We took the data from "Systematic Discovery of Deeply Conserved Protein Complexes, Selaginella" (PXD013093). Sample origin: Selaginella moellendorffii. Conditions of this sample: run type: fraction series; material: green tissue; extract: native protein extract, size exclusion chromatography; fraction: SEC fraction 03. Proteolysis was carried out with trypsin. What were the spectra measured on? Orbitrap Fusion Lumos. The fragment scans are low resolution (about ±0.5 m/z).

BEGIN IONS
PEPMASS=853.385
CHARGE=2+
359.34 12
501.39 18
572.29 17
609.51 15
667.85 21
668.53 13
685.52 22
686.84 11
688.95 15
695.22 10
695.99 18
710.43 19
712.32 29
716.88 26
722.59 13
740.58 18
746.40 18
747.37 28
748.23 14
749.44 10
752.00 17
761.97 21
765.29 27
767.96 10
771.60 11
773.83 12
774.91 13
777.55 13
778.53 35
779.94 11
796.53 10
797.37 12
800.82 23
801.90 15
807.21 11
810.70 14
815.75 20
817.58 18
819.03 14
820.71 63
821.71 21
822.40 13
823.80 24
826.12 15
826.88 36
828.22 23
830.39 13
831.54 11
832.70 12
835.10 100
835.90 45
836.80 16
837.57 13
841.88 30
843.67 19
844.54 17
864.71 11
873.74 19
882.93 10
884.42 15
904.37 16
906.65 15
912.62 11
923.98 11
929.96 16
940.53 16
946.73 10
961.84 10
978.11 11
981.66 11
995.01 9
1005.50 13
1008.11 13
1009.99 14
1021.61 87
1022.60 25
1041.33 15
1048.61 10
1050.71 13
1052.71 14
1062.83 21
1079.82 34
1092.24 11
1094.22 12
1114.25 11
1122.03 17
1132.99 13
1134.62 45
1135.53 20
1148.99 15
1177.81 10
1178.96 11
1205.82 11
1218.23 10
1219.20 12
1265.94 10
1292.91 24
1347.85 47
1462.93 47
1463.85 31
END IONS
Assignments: 359.34 [y3] | 501.39 [b5 or y5] | 668.53 [b7-17] | 685.52 [b7] | 777.55 [y7] | 800.82 [b8] | 801.90 [b8+i] | 906.65 [y8] | 912.62 [b9-17] | 1021.61 [y9] | 1022.60 [y9+i] | 1134.62 [y10] | 1135.53 [y10+i] | 1205.82 [y11 or b11] | 1292.91 [y12] | 1347.85 [b13] | 1462.93 [b14] | 1463.85 [b14+i]
Possible sequences:
1. DALNSAIDEEM[Oxidation]AADPK (99%)
Modifications: oxidation on M11; Formula: C69H112N18O30S; Monoisotopic mass: 1704.7512 Da; Intensity explained: 25%; Backbone bonds with an ion: 7 of 15; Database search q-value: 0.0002; Residues whose order the peaks leave open: D1-N4, S5-A6, E10-A13, P15-K16